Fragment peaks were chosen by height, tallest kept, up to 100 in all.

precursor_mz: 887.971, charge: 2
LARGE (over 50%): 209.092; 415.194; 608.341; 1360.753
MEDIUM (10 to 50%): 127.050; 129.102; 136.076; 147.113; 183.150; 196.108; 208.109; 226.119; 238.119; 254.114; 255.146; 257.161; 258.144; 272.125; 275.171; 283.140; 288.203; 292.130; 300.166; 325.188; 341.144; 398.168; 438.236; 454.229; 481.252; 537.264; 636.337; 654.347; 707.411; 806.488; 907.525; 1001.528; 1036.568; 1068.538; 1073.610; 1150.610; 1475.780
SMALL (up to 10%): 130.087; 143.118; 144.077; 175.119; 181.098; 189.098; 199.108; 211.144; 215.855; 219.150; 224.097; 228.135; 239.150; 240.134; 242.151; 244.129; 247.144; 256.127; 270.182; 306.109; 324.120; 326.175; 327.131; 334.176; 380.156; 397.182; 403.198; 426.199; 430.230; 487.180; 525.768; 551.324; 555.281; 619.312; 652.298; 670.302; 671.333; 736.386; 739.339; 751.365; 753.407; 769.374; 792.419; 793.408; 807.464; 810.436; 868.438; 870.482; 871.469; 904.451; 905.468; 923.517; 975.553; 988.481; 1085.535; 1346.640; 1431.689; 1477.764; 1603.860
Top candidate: [Carbamidomethyl]-NKDPLNETVVGLYQK
Assignment confidence: 90%
Modified residues: carbamidomethylation on the N-terminus | Chemical formula: C78H127N21O26 | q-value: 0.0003 | Stretches of unproven order: P4-L5
Peak identities: 1360.753 y(12), 608.341 y(5), 415.194 b(3), 707.411 y(6), 129.102 y(1)-H2O, 438.236 y(3), 283.140 b(2)-NH3, 136.076 immonium Y, 907.525 y(8), 1150.610 y(10), 398.168 b(3)-NH3, 1475.780 y(13), 300.166 b(2), 258.144 y(2)-NH3, 292.130 YQ internal, 454.229 PLNE internal, 275.171 y(2), 1036.568 y(9), 654.347 PLNETV internal, 325.188 PLN internal, 257.161 y(2)-H2O, 183.150 PL-CO internal, 806.488 y(7), 147.113 y(1), 1068.538 b(9), 555.281 PLNET internal, 244.129 KD internal, 130.087 y(1)-NH3, 397.182 b(3)-H2O, 551.324 y(4), 144.077 a(1), 211.144 PL internal, 270.182 VGL internal, 228.135 LN internal, 426.199 b(7)-NH3²⁺, 1603.860 y(14), 334.176 GLY internal, 525.768 b(9)-H2O²⁺

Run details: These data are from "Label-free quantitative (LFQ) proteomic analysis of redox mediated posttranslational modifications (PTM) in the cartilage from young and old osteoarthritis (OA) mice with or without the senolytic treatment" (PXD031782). Organism: Mus musculus. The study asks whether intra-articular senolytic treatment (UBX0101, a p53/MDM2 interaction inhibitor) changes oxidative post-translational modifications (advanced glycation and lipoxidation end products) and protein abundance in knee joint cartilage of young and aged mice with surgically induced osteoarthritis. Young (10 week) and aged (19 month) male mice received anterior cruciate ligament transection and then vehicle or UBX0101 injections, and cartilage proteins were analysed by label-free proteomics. Sample conditions: strain: C57BL/6; material: knee joint cartilage; health: osteoarthritis (anterior cruciate ligament transection). Cleavage enzyme: trypsin. Instrument for these spectra: Q Exactive HF.